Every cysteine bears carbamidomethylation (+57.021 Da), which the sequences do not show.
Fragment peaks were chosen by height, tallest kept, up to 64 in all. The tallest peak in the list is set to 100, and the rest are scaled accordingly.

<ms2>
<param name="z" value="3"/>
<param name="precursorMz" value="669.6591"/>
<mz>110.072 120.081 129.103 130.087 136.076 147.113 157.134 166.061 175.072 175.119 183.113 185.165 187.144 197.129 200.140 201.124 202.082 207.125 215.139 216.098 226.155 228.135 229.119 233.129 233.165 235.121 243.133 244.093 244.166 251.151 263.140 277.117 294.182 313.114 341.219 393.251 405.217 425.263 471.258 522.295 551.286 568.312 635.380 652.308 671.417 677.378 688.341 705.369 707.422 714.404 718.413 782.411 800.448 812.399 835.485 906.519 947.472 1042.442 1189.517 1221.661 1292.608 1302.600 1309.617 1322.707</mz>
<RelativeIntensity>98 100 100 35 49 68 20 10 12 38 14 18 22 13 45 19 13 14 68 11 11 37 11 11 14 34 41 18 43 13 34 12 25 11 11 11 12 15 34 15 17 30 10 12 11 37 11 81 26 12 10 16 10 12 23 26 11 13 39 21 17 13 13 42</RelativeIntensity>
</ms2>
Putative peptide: KGDAVPHIFDDNFEQFK - almost certain
Modified residues: none
Theoretical neutral mass: 2005.9534 Da
Error: +1.0 ppm
Explained intensity: 45%
Backbone bonds with an ion: 10 of 16
Precursor neutral mass: 2005.955 Da
Matched peaks: 147.113 is y1, 294.182 is y2, 551.286 is y4, 812.399 is y6, 1042.442 is y8, 1189.517 is y9, 1302.600 is y10, 471.258 is b5, 568.312 is b6, 705.369 is b7, 1309.617 is b12, 129.103 is y1-H2O, 130.087 is y1-NH3, 405.217 is y3-NH3, 688.341 is b7-NH3, 800.448 is b8-H2O, 677.378 is a7, 244.093 is int(GDA), 110.072 is immonium H, 120.081 is immonium F

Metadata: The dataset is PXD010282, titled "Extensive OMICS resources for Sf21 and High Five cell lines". The study covers Spodoptera frugiperda and Trichoplusia ni. Experimental condition: strain: Sf21; material: cells; extract: tryptic peptides, high pH reversed-phase prefractionated; method: MaxQuant Andromeda peak list, HCD FTMS. The protease used was trypsin. Fragments with a clear isotope pattern were recalculated as singly charged ions.